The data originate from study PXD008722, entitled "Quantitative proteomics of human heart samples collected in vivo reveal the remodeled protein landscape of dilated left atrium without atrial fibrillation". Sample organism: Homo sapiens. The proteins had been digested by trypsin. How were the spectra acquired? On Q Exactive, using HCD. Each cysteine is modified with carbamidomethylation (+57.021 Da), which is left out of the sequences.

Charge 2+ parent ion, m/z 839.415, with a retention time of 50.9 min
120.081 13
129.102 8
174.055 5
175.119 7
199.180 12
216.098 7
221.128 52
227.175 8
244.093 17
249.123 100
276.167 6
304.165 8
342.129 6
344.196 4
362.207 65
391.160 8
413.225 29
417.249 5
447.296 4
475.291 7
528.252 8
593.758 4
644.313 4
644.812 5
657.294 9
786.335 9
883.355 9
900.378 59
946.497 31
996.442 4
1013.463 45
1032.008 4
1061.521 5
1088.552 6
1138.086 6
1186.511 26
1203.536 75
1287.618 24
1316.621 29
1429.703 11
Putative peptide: TFLIW(kyn)INEEDHTR
Posterior probability: 90%
Not ruled out: nothing close
Modifications: oxidation to kynurenine on W5
Cleavages seen: 11 of 12
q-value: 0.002
Protein match: Creatine kinase S-type, mitochondrial (CKMT2, P17540)
Protein positions: 258-270
Species: Homo sapiens
Observed mass: 1676.815 Da
What each peak is: b(2) at 249.123 | y(9) at 1203.536 | b(3) at 362.207 | y(7) at 900.378 | a(2) at 221.128 | y(8) at 1013.463 | y(10) at 1316.621 | y(3) at 413.225 | y(9)-NH3 at 1186.511 | int. NE at 244.093 | immonium F at 120.081 | int. LI-CO at 199.180 | y(11) at 1429.703 | y(6) at 786.335 | y(5) at 657.294 | y(7)-NH3 at 883.355 | int. LI at 227.175 | int. IW(kyn) at 304.165 | y(4) at 528.252 | y(1) at 175.119 | b(4) at 475.291 | int. NE-CO at 216.098 | y(2) at 276.167 | int. LIW(kyn) at 417.249 | y(8)-NH3 at 996.442 | b(3)-H2O at 344.196 | y(9)-NH3²⁺ at 593.758 | a(4) at 447.296